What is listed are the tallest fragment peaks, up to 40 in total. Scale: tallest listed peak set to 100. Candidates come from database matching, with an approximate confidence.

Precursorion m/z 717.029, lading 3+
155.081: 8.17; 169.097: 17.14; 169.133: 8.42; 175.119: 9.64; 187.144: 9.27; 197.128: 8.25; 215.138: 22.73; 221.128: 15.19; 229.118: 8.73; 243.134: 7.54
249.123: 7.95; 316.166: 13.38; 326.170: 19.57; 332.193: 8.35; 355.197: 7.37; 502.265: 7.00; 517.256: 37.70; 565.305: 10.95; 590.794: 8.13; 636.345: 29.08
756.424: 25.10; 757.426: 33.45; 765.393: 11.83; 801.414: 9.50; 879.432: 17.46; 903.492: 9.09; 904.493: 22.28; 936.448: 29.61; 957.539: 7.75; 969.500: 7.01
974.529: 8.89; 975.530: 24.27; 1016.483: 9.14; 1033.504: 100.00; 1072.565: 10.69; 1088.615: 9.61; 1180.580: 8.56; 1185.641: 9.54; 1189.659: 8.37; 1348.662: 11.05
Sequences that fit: {"LDAPVSAFPAFPGNEANYLR": "99%"}
Calculated monoisotopic mass: 2148.0640 Da | From protein: Flagellar radial spoke protein 6 (RSP6, Q01657) | Species: Chlamydomonas reinhardtii | Order not shown by the fragments: L1-D2, A3-F8, P9-A10, N17-L19
Fragment assignments: int(PG) = 155.081 | int(AP) = 169.097 | int(PV-CO) = 169.133 | y_1 = 175.119 | int(PV) = 197.128 | b_2 = 229.118 | int(AFP) = 316.166 | int(APVS) = 355.197 | int(PVSAF) = 502.265 | y_9^2 = 517.256 | y_4 = 565.305 | y_10^2 = 590.794 | y_5 = 636.345 | y_6 = 765.393 | b_8 = 801.414 | y_7 = 879.432 | y_8 = 936.448 | b_10 = 969.500 | y_9-NH3 = 1016.483 | y_9 = 1033.504 | y_10 = 1180.580 | y_12 = 1348.662
Looks chimeric with: ELTLAFPDIVNAK (2+, m/z 715.90): b_2 = 243.134 | y_3 = 332.193 | y_7 = 756.424 | y_8 = 903.492 | y_9 = 974.529

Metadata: Species sampled: Chlamydomonas reinhardtii. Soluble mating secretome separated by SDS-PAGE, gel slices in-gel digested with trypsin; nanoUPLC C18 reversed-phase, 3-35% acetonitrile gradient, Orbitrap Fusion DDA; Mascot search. The proteins had been digested by trypsin. Acquired on Orbitrap Fusion.